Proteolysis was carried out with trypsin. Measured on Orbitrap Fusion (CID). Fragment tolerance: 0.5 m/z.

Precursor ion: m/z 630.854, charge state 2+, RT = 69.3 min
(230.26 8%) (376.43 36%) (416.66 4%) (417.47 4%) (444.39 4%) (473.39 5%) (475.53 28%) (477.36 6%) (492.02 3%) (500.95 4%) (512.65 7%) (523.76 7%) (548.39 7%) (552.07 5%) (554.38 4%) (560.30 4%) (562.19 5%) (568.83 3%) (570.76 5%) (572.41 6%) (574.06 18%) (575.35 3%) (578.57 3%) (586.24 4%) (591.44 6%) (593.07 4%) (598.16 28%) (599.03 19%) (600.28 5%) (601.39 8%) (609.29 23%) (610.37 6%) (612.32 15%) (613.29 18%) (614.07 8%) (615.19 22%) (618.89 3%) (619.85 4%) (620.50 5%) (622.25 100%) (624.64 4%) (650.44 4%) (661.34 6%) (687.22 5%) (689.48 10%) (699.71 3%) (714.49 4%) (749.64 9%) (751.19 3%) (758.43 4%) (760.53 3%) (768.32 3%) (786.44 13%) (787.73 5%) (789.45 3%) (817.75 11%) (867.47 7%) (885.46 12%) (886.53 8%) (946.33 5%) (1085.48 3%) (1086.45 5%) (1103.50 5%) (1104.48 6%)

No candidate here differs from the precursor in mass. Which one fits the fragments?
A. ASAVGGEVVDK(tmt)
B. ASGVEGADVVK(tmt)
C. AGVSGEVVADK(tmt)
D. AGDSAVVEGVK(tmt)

B, ASGVEGADVVK(tmt). Matched fragment ions of the b and y series: 6 for A, 16 for B, 10 for C and 8 for D.

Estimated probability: 99%
Fragment ions:
| m/z | ion |
|---|---|
| 376.43 | y1+ |
| 444.39 | b5+ |
| 475.53 | y2+ |
| 554.38 | b7-H2O+ |
| 572.41 | b7+ |
| 622.25 | prec-H2O++ |
| 687.22 | b8+ |
| 689.48 | y4+ |
| 760.53 | y5+ |
| 786.44 | b9+ |
| 817.75 | y6+ |
| 867.47 | b10-H2O+ |
| 885.46 | b10+ |
| 886.53 | b10+ iso1 |